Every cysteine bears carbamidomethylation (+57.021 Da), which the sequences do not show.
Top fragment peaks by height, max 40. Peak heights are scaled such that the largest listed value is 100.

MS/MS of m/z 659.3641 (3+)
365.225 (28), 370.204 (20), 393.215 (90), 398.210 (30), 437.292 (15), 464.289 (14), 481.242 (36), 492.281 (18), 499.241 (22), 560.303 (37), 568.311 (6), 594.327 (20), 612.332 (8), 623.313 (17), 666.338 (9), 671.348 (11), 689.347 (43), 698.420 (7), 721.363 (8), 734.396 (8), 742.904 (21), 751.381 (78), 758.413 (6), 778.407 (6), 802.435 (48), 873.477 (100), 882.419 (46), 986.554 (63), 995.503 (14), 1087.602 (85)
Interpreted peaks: b4 393.215, a5 464.289, b5 492.281, y5 560.303, y6 689.347, y14-NH3++ 734.396, y14++ 742.904, y7 802.435, y8 873.477, y9 986.554, y10 1087.602
Possible identities: {"(pyro)-QPIAVPSNVTIALEGQDLK": "fairly confident"}
PTMs: cyclisation to pyroglutamate on the N-terminus; Chemical formula: C88H146N22O29; Explained intensity: 58%; Precursor neutral mass: 1975.070 Da; Residues the ladder does not order: Q1-A4, P6-V9, G15-K19

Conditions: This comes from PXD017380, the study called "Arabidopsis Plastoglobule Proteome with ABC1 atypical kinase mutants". Taxon: Arabidopsis thaliana. Recorded for this sample: strain: Col-0; time: 2.5 weeks growth; medium: soil, 16 hour photoperiod. Proteins were proteolysed with trypsin. The experiment used Q Exactive as its mass spectrometer.